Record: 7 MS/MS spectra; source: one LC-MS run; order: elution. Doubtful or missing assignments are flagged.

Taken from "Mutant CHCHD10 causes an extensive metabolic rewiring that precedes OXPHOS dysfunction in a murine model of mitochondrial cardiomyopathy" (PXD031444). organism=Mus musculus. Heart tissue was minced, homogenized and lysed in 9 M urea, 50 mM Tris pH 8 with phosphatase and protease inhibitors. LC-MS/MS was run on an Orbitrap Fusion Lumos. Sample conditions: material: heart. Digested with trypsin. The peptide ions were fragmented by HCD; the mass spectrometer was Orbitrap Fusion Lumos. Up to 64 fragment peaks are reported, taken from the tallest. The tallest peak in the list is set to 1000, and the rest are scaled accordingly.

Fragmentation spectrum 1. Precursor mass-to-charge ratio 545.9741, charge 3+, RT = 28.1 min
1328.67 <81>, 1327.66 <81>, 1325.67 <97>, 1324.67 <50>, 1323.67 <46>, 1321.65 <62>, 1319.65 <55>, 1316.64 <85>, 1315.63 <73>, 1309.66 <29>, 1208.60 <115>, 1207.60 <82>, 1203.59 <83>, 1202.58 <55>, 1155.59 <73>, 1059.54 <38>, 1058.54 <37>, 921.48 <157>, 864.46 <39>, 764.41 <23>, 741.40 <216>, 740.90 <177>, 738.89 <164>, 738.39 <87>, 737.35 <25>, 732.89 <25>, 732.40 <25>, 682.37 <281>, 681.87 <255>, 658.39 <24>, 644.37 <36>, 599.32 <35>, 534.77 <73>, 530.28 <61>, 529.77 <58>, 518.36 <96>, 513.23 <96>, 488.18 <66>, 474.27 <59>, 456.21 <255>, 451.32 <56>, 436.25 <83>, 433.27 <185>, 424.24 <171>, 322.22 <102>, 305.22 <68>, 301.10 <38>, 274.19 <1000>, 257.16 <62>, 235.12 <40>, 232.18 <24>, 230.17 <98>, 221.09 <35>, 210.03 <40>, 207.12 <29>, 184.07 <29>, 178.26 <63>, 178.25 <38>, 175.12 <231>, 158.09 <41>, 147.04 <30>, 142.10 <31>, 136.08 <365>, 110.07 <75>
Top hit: (+304.21)-MYSK(+304.21)EDVR
Confidence in the match: 55%
Observed mass: 1634.900 Da
Fragment matches: {"136.08": "imm(Y)", "158.09": "y(1)-NH3", "175.12": "y(1)", "257.16": "y(2)-NH3", "274.19": "y(2)", "305.22": "whole tag", "436.25": "b(1)", "599.32": "b(2)", "681.87": "b(6)^2", "682.37": "b(6)^2 iso1", "764.41": "int(SK(+304.21)ED)"}

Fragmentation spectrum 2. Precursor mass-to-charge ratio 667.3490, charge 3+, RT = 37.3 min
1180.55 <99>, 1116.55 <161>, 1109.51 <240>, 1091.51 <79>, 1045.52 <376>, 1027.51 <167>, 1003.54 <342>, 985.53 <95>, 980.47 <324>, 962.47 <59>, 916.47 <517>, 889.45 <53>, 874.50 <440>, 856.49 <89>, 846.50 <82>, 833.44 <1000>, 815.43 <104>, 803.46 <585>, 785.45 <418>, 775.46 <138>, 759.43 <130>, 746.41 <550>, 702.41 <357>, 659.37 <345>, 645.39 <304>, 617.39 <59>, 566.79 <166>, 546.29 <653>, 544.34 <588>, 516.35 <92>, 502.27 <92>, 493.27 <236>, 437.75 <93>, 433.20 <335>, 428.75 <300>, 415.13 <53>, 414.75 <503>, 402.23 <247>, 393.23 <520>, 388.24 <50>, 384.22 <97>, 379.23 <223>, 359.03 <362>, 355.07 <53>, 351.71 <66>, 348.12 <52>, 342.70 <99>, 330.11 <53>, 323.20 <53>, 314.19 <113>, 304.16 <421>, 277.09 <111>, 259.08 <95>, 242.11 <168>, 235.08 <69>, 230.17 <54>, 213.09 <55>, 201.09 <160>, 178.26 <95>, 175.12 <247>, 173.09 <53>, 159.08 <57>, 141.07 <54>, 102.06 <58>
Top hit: unassigned
Observed mass: 1999.025 Da

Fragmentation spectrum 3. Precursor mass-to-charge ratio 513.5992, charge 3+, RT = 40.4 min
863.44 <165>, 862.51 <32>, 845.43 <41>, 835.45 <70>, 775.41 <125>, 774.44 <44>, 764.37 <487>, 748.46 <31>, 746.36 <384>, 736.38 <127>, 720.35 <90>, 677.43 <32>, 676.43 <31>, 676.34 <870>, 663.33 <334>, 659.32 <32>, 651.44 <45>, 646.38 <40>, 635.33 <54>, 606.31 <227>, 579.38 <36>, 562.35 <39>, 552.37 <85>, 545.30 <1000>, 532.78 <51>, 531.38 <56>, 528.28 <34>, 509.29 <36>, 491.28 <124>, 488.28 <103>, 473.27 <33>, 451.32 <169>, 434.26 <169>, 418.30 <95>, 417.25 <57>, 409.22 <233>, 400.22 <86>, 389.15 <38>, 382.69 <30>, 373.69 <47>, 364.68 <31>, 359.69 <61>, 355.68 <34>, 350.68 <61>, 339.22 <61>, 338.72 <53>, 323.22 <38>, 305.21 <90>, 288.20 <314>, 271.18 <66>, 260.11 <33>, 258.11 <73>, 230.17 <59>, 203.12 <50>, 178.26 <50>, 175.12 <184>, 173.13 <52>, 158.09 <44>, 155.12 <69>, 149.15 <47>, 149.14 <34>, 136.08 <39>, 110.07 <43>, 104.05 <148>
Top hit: no peptide assigned
Observed mass: 1537.776 Da

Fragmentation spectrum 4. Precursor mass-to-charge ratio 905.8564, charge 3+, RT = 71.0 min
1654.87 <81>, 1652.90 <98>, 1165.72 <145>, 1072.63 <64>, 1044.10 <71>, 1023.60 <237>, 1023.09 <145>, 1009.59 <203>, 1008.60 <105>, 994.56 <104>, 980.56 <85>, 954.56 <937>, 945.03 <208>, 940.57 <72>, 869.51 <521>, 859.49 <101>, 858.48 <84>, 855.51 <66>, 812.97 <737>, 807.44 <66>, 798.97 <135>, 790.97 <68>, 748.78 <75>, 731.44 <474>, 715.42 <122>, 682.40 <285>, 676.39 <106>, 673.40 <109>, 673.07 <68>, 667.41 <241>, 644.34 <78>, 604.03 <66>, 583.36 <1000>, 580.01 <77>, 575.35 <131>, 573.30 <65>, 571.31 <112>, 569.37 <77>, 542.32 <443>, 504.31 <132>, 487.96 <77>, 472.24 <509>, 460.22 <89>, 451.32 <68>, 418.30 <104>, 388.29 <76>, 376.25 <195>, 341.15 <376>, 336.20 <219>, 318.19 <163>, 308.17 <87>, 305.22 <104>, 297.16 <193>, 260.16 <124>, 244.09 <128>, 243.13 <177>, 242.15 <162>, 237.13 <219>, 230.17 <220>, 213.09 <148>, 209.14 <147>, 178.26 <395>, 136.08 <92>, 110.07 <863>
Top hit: no reliable match
Observed mass: 2714.547 Da

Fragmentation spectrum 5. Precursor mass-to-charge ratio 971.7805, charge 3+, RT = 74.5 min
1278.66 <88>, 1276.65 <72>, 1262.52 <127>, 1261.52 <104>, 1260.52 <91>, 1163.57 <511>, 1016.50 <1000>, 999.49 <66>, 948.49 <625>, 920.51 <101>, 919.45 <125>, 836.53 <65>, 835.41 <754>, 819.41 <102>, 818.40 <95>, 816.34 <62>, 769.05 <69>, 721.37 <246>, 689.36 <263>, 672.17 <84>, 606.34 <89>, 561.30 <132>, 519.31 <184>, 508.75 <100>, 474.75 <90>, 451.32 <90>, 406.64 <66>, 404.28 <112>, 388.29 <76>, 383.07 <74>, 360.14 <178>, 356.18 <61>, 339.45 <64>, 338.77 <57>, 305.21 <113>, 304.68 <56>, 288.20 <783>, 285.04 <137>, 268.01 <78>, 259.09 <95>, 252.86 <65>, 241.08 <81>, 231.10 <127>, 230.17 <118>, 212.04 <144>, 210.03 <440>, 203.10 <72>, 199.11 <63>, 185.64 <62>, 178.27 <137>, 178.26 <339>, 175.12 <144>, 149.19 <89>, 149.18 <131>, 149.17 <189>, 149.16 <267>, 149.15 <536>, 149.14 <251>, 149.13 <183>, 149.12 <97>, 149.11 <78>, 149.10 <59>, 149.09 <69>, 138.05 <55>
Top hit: no peptide assigned
Observed mass: 2912.320 Da

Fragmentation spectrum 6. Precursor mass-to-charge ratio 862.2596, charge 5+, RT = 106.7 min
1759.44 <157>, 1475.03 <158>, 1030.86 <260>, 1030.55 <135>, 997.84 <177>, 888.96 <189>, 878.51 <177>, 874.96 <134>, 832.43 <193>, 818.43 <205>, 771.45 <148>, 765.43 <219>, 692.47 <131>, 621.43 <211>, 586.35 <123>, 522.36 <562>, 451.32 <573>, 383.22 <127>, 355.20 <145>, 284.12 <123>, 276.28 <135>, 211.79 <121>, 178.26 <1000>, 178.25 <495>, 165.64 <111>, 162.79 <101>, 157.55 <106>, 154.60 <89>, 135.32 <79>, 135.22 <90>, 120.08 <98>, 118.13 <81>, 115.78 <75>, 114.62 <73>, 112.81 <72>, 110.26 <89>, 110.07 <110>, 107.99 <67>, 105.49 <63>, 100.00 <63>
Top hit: no reliable match
Observed mass: 4306.262 Da

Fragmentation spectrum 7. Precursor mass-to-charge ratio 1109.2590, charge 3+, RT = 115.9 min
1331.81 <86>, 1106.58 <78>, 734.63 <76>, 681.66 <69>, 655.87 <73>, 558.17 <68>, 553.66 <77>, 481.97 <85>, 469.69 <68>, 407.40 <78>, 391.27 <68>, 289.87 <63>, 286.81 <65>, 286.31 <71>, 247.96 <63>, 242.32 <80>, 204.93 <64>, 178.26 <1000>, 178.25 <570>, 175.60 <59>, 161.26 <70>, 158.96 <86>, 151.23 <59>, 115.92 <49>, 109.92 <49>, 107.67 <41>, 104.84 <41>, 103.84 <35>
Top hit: no peptide assigned
Observed mass: 3324.755 Da